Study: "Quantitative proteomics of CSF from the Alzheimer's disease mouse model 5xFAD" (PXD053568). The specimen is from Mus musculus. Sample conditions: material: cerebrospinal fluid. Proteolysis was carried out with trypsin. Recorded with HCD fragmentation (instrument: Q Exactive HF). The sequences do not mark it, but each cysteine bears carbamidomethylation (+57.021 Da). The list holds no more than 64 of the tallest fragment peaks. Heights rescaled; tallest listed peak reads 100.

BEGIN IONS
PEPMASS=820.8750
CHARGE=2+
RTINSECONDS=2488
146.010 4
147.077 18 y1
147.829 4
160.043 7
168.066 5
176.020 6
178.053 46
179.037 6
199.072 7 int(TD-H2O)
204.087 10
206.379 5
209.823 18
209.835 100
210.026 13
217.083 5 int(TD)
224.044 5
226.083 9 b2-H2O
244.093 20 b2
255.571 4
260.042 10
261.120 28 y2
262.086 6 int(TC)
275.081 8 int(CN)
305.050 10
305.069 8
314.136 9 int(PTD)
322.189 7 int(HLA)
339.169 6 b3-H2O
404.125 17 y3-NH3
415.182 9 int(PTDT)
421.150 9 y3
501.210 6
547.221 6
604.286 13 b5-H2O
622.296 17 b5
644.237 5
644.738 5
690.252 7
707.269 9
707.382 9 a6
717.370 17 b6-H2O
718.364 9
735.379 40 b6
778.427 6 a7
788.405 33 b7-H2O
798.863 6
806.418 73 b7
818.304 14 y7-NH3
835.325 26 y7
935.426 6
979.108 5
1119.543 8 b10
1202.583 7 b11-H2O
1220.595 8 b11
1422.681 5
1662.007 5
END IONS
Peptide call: ENIQHLAPTDTCNQ (0.99)
Calculated monoisotopic mass: 1639.7260 Da | Intensity explained: 56%